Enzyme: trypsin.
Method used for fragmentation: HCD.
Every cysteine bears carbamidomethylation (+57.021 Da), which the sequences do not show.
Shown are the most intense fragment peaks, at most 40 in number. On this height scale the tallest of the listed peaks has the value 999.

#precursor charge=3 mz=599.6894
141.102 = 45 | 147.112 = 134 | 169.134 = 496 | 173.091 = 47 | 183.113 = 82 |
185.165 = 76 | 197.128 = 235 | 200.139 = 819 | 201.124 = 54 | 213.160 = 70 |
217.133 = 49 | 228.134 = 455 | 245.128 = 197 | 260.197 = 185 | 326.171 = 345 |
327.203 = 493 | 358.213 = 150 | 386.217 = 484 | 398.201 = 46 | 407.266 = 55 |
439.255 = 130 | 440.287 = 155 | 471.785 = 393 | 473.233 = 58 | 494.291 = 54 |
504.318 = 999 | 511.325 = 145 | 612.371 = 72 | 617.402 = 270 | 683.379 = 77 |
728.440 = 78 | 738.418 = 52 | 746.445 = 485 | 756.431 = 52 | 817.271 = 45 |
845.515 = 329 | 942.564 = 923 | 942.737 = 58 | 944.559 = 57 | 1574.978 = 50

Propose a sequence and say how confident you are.
NIVIATGSVPVELPFLK
Posterior probability: 0.99

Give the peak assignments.
504.318 (y4); 942.564 (y8); 200.139 (a2); 169.134 (int. VP-28); 327.203 (b3); 746.445 (y6); 228.134 (b2); 471.785 (y8(2+)); 326.171 (int. PVE); 845.515 (y7); 617.402 (y5); 197.128 (int. VP); 245.128 (int. PF); 260.197 (y2); 440.287 (b4); 358.213 (int. LPF); 511.325 (b5); 147.112 (y1); 439.255 (int. PVEL); 728.440 (y6-18); 683.379 (int. PVELPF); 185.165 (int. IV-28); 612.371 (b6); 213.160 (int. IV); 407.266 (y3); 494.291 (b5-17); 738.418 (b8-18); 756.431 (b8); 217.133 (int. PF-28); 173.091 (int. AT)

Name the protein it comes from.
Dihydrolipoyl dehydrogenase (B9G79_05640, A0A1Z3N6K9, Bdellovibrio bacteriovorus), residues 141 to 157 (shared; other genes: 1).

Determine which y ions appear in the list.
y1, y2, y3, y4, y5, y6, y7 and y8.

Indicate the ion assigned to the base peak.
m/z 504.318 is y4: the last 4 residues (PFLK), charge 1+.